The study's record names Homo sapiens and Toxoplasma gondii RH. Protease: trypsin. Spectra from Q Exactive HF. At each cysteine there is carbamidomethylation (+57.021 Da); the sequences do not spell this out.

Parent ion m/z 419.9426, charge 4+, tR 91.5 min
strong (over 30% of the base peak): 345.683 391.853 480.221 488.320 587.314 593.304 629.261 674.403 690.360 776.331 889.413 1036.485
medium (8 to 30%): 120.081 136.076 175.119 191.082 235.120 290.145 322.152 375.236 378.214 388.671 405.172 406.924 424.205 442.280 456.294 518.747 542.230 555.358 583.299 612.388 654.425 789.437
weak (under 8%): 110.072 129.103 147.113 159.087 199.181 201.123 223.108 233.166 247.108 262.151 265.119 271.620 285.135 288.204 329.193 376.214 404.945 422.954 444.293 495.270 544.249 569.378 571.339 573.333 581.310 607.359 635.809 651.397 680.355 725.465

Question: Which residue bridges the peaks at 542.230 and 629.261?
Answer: A difference of 87.031 is observed; it matches serine (S), residue mass 87.032.

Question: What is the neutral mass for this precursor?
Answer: Take the m/z, subtract 1.00728, multiply what remains by 4, and you get 1675.741 Da.

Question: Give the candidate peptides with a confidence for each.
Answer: GGEYPHFLFSHDDR, 0.99

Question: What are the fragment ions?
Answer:
- y1 +R, 175.119
- y2 +D, 290.145
- y3 +D, 405.172
- y4 +H, 542.230
- y4²⁺, 271.620
- y5 +S, 629.261
- y6 +F, 776.331
- y6²⁺, 388.671
- y7 +L, 889.413
- y8 +F, 1036.485
- y8²⁺, 518.747
- y9³⁺ +H, 391.853
- y10²⁺ +P, 635.809
- y10³⁺, 424.205
- int(PHFL), 495.270
- imm. H, 110.072
- imm. F, 120.081
- imm. Y, 136.076

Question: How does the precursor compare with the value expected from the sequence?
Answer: Computed m/z 419.9418, giving +2.0 ppm error.